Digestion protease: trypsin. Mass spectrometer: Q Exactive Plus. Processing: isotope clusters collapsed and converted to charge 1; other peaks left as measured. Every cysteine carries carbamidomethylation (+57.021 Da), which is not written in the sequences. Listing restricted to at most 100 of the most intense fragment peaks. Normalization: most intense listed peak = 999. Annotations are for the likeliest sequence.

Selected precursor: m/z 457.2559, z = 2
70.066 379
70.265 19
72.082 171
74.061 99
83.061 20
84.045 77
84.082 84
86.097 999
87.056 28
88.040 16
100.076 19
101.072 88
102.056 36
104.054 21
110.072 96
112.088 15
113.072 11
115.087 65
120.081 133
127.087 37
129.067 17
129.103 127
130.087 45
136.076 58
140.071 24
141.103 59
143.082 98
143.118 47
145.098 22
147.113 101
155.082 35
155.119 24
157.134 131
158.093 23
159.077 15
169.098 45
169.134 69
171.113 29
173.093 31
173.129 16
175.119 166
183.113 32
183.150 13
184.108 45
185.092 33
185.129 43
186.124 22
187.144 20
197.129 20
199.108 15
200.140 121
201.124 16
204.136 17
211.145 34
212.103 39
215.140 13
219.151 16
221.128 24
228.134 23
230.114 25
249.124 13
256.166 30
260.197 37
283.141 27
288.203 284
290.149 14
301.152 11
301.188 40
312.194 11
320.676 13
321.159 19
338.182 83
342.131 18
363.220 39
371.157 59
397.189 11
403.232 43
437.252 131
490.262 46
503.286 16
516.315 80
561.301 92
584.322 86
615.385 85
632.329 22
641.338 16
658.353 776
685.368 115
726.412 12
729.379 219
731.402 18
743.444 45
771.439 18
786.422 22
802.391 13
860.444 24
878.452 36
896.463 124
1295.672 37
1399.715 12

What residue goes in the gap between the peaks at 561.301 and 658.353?
The two peaks differ by 97.052; this matches proline (P), residue mass 97.053.

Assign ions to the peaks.
175.119 (y1 +R); 288.203 (y2 +I); 403.232 (y3 +D); 490.262 (y4 +S); 561.301 (y5 +A); 658.353 (y6 +P); 771.439 (y7 +L); 143.082 (b2 +AA); 256.166 (b3 +L); 158.093 (y1-NH3); 320.676 (y6-H2O++); 115.087 (a2); 141.103 (internal PA-CO); 157.134 (internal AL-CO); 159.077 (internal AS); 169.098 (internal PA); 183.150 (internal LP-CO); 185.129 (internal AL); 211.145 (internal LP); 371.157 (internal PASD); 70.066 (P immonium); 86.097 (L/I immonium); 88.040 (D immonium); 112.088 (R-NH3 immonium)

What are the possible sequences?
AALPASDIR (0.90)

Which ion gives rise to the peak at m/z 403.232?
Ion: y3. m/z: 403.232. Corresponds to the last 3 residues (DIR), charge 1+.

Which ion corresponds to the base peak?
The ion L/I immonium gives the peak at m/z 86.097; it corresponds to the immonium ion of leucine or isoleucine.

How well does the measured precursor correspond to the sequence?
Theory gives m/z 457.2587; the error is then -6.2 ppm.